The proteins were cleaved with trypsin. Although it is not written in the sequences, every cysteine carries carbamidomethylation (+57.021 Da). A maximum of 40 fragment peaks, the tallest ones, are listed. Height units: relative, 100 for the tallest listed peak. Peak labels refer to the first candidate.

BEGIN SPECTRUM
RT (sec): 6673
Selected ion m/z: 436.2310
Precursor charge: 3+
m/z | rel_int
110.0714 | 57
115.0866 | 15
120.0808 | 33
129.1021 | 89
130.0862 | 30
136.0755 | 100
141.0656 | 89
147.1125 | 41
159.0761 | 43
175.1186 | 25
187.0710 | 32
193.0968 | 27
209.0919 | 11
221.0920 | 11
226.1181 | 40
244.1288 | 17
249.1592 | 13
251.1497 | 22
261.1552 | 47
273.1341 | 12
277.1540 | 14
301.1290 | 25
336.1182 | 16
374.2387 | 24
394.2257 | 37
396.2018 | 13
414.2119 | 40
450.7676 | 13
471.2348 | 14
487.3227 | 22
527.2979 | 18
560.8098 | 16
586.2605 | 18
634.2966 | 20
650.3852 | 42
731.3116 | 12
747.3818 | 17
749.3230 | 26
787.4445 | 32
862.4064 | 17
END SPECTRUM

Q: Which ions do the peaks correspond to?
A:
110.07  imm. H
129.10  y1-H2O
130.09  y1-NH3
136.08  imm. Y
147.11  y1
159.08  a2
187.07  b2
193.10  internal GY-CO
221.09  internal GY
244.13  y2-NH3
249.16  internal YL-CO
251.15  internal LH
261.16  y2
273.13  internal HY-CO
277.15  internal YL
301.13  internal HY
336.12  internal DGY
374.24  y3
394.23  y6 2+
414.21  internal YLH
450.77  y7 2+
471.23  internal GYLH
487.32  y4
527.30  internal LHYI
560.81  y9 2+
650.39  y5
787.44  y6

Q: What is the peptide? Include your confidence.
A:
1. ADGYLHYILNK (0.99)